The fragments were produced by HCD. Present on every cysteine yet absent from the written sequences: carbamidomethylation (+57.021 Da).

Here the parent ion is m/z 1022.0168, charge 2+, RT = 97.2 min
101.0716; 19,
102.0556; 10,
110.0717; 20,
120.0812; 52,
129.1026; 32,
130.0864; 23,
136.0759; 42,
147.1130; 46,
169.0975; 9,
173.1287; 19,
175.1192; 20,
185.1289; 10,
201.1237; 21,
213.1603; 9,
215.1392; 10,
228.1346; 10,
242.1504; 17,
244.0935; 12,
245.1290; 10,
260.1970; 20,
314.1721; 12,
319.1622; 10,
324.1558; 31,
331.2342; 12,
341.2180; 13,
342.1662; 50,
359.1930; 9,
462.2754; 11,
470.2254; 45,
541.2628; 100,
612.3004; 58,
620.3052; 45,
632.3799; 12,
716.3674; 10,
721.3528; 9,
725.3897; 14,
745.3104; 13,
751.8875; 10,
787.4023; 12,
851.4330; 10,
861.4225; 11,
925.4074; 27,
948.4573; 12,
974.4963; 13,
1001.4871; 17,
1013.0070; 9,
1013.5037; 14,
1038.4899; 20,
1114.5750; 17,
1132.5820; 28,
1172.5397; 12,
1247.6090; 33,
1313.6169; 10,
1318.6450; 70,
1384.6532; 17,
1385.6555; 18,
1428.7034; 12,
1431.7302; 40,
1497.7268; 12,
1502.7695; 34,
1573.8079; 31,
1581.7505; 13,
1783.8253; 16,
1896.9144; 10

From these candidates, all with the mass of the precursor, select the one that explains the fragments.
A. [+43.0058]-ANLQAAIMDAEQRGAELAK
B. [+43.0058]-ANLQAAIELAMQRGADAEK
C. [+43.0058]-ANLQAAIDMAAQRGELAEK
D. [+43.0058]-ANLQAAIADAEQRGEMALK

Best fit: D
b and y ions matched to peaks: 14 for A, 13 for B, 13 for C and 19 for D.

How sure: 0.98
Labelled peaks:
ion	m/z
imm Q	101.0716
imm E	102.0556
y1-H2O	129.1026
y1-NH3	130.0864
y1	147.1130
int AI	185.1289
int NL	228.1346
int LQ	242.1504
y2	260.1970
y3	331.2342
y4	462.2754
b6	612.3004
y13++	716.3674
b7	725.3897
y14++	751.8875
y15++	787.4023
y16++	851.4330
parent-H2O++	1013.0070
parent-NH3++	1013.5037
y10-H2O	1114.5750
y10	1132.5820
y11	1247.6090
y12	1318.6450
y13	1431.7302
y14	1502.7695
y15	1573.8079
b15	1581.7505
b17	1783.8253
b18	1896.9144